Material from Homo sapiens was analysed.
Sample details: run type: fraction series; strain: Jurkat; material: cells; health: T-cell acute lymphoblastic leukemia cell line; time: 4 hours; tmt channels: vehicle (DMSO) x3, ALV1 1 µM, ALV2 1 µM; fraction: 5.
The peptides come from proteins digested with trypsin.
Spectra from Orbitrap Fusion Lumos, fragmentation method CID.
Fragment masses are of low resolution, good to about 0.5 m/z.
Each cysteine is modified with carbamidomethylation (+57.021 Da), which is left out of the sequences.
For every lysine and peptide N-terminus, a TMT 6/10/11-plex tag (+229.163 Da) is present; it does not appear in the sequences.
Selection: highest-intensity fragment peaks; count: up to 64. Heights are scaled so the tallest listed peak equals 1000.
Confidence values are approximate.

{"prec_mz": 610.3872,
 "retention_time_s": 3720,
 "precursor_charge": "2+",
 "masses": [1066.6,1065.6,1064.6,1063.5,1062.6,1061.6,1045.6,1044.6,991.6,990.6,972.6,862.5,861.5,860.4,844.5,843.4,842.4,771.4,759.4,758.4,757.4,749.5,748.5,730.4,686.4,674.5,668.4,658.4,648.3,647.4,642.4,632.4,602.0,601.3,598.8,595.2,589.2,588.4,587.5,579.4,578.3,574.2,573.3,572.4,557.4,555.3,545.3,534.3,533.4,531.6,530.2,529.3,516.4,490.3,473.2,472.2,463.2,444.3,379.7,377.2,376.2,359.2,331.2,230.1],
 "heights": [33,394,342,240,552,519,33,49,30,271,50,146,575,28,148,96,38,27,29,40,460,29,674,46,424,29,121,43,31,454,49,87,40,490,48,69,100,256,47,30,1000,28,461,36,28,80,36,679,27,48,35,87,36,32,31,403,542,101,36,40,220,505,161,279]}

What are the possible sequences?
1. ELTLASK: firm, 99%

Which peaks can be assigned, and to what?
331.2  a(1)
359.2  b(1)
376.2  y(1)
377.2  y(1) M+1
444.3  a(2)
463.2  y(2)
472.2  b(2)
473.2  b(2) M+1
516.4  y(3)-H2O
534.3  y(3)
545.3  a(3)
555.3  b(3)-H2O
573.3  b(3)
574.2  b(3) M+1
601.3  p-H2O²⁺
647.4  y(4)
648.3  y(4) M+1
658.4  a(4)
668.4  b(4)-H2O
686.4  b(4)
730.4  y(5)-H2O
748.5  y(5)
749.5  y(5) M+1
757.4  b(5)
758.4  b(5) M+1
844.5  b(6)
861.5  y(6)
862.5  y(6) M+1

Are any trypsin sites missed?
There are none.